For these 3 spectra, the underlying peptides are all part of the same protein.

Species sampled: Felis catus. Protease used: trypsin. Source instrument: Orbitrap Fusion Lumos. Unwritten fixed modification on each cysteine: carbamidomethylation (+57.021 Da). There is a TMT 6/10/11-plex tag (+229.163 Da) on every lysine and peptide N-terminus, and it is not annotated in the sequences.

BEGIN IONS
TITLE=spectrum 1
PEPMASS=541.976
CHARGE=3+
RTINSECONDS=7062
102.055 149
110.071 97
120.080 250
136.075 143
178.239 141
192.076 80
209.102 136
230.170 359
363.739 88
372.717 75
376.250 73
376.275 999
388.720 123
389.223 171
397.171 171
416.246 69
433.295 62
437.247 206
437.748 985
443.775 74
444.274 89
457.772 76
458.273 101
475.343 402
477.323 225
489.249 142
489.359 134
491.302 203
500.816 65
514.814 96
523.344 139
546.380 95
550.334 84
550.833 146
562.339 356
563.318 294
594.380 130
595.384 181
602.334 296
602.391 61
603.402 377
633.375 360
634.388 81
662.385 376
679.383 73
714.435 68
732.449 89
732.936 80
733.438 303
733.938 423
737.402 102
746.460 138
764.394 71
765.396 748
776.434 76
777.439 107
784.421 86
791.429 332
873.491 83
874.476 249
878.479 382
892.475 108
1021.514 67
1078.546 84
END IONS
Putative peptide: WFVETEGAVK
Estimated probability: 0.99
Runners-up: none found
Marked peaks: y1 (376.28) | y2 (475.34) | y4 (603.40) | b3 (662.39) | cleaved tag (230.17) | b4 (791.43) | b2 (563.32) | imm F (120.08) | imm E (102.06) | b5 (892.48) | y3 (546.38) | y5 (732.45) | b7 (1078.55) | a3 (634.39) | b1 (416.25) | y5-H2O (714.44) | b6 (1021.51)

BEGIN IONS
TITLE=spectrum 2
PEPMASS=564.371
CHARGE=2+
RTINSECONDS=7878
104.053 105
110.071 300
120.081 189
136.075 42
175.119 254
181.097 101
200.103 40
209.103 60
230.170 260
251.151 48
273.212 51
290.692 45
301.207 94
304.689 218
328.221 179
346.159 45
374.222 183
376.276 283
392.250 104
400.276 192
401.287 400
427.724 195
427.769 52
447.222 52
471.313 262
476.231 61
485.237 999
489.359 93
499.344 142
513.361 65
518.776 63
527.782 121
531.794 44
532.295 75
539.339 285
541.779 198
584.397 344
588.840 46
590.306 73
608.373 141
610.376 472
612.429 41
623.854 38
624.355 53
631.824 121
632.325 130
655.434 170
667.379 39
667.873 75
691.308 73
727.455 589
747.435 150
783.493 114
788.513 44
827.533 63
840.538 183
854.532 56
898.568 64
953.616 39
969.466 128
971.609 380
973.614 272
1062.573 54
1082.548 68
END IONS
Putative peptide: AVVLDLLR
Estimated probability: 0.99
Runners-up: none found
Marked peaks: b5 (727.46) | y3 (401.29) | cleaved tag (230.17) | y1 (175.12) | b2 (400.28) | b6 (840.54) | b3 (499.34) | b1 (301.21) | y7 (827.53) | a1 (273.21) | b4 (612.43) | b7 (953.62)

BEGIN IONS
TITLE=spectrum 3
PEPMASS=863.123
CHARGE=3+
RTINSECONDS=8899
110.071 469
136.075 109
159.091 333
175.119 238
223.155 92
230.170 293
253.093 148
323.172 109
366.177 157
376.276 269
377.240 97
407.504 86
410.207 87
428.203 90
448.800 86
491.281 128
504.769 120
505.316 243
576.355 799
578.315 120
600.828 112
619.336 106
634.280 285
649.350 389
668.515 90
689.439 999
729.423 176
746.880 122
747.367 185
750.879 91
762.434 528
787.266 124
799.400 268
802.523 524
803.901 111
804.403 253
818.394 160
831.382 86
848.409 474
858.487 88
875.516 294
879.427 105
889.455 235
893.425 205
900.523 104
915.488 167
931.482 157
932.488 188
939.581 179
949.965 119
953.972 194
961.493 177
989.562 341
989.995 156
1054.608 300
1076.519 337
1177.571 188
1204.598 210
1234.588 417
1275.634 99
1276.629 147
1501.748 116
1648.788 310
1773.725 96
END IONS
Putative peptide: FQNNDIDTGWLDHLIAEK
Estimated probability: 0.98
Runners-up: none found
Marked peaks: y4 (689.44) | y3 (576.36) | y5 (802.52) | b5 (848.41) | imm H (110.07) | b9 (1234.59) | b7 (1076.52) | imm W (159.09) | b12 (1648.79) | y7 (1054.61) | cleaved tag (230.17) | y1 (376.28) | y2 (505.32) | b13^2+ (893.43) | b8 (1177.57) | y6 (939.58) | b6 (961.49) | internal-LDH (366.18) | internal-DH (253.09) | b14^2+ (949.97) | b3 (619.34) | b1 (377.24) | b5-NH3 (831.38)

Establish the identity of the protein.
acetyl-CoA carboxylase (ACACB, A0ABI8AE72).